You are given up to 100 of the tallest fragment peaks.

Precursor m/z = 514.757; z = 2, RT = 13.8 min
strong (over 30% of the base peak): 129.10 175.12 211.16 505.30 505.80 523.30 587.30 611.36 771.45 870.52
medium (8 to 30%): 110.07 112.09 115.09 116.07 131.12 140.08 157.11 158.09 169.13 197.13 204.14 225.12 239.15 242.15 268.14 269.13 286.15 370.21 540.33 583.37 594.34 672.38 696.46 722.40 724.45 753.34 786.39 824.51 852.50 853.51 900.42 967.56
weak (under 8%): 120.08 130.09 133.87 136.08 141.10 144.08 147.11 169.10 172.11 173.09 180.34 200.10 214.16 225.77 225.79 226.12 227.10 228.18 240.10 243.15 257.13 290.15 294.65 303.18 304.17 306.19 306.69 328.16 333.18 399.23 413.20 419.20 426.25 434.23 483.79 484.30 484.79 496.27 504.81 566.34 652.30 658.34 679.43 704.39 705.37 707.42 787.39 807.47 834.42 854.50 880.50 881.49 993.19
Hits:
1. KFTSMTEGK | 0.90
Backbone bonds with an ion: 7 of 8
Interpreted peaks: 147.11 y1; 204.14 y2; 333.18 y3; 434.23 y4; 652.30 y6; 753.34 y7; 900.42 y8; 413.20 b7(2+); 129.10 y1-H2O; 130.09 y1-NH3; 120.08 immonium F

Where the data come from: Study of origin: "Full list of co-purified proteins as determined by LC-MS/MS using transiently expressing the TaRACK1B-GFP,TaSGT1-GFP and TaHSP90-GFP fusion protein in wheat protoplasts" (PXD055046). The sample derives from Triticum aestivum. Peptides were produced with trypsin as the protease. Fragmentation was done with HCD.